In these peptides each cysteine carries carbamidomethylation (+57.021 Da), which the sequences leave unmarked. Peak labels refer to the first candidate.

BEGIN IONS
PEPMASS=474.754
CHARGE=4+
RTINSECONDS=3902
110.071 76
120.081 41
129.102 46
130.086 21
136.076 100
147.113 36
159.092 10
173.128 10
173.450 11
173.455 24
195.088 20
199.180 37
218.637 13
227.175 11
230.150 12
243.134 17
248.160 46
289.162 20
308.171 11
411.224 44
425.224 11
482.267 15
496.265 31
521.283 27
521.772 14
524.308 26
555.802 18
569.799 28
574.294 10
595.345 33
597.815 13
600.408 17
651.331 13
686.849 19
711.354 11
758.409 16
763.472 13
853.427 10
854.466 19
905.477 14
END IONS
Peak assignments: imm(H) = 110.07; imm(F) = 120.08; y_1-H2O = 129.10; y_1-NH3 = 130.09; imm(Y) = 136.08; y_1 = 147.11; internal GH = 195.09; y_2-H2O = 230.15; y_2 = 248.16; b_3 = 308.17; y_3 = 411.22; b_10++ = 496.27; b_6 = 521.28; y_8++ = 521.77; y_4 = 524.31; b_11++ = 569.80; y_5 = 595.35; b_12++ = 651.33; b_13++ = 686.85; y_6 = 758.41; b_9 = 854.47; y_7 = 905.48
Rank 1: LGHGVGPVHHFYALYTK 0.99
Calculated mass: 1894.9842 Da
Bonds covered: 10 of 16
Source protein: hydroxymethylpyrimidine kinase (thiD, A0AA86AKT0)
Residues: 246-262
Taxon: Sulfurospirillum multivorans
Observed mass: 1894.987 Da

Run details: The study covers Sulfurospirillum multivorans and Sulfurospirillum cavolei NBRC 109482. Recorded for this sample: material: cells; extract: crude extract, short SDS gel cleanup. Digest: trypsin. Mass spectrometer: Orbitrap Fusion. Fragmentation method: HCD.